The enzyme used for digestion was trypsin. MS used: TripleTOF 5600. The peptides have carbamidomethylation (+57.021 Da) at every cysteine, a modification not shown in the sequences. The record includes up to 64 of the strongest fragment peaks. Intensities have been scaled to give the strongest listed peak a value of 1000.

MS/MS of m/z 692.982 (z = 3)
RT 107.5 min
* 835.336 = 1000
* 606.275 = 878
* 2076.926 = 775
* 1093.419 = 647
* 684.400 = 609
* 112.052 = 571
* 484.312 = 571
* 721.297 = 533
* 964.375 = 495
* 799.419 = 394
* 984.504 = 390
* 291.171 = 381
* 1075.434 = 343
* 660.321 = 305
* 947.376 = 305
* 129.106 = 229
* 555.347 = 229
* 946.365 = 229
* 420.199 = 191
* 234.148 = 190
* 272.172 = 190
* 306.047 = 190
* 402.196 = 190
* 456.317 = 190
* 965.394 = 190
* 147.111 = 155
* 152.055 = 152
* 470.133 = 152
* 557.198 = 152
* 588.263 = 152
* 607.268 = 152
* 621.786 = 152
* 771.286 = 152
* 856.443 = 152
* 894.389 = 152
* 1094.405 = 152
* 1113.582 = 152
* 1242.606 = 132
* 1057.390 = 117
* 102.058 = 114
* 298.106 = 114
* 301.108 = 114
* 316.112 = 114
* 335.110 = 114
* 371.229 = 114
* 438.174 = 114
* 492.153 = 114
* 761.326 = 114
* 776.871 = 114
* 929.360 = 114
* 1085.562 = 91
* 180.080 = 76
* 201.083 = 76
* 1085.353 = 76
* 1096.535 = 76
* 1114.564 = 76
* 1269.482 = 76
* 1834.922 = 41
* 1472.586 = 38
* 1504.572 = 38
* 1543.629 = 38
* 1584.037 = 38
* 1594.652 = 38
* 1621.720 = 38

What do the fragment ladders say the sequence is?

At charge 3+, a precursor m/z of 692.982 gives a neutral mass of 2075.924 Da.

y ions, from the C-terminus, starting at water plus a proton (19.018):
y1 147.111: +128.093 = K
y2 234.148: +87.037 = S
y3 291.171: +57.023 = G
y ion 606.275: +315.104 = perhaps E + W (order unknown)
y ion 721.297: +115.022 = D
y ion 835.336: +114.039 = N
y ion 964.375: +129.039 = E
y ion 1093.419: +129.044 = E
Last y ion to whole peptide (MH+): 983.51 = an unresolved gap

From the N-terminus, the b series, with one proton (1.007) as its origin:
b ion 371.229: +370.222 = an unresolved gap
b ion 484.312: +113.083 = L/I
b ion 555.347: +71.035 = A
b ion 684.400: +129.053 = E
b ion 799.419: +115.019 = D
b ion 856.443: +57.024 = G
b ion 984.504: +128.061 = Q
b ion 1242.606: +258.102 = a gap consistent with E + E

Putting the steps together: {370.222}LAEDGQEEND{315.104}GSK. This is not a full sequence. Leu and Ile weigh the same, so both are written L.

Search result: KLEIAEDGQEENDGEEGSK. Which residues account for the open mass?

370.222: KLE, 370.222 by calculation
315.104: GEE, 315.107 by calculation
The peptide's calculated mass is 2075.913 Da.

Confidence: 99%
Ion assignments: y8 835.336, y6 606.275, precursor 2076.926, y10 1093.419, b6 684.400, b4 484.312, y7 721.297, y9 964.375, b7 799.419, b9 984.504, y3 291.171, y10-H2O 1075.434, y9-NH3 947.376, b5 555.347, y9-H2O 946.365, y2 234.148, y4-H2O 402.196, a4 456.317, y1 147.111, y6-H2O 588.263, b11(2+) 621.786, b8 856.443, b11 1242.606, internal AED 316.112, b3 371.229, b10-NH3 1096.535, y14-H2O 1504.572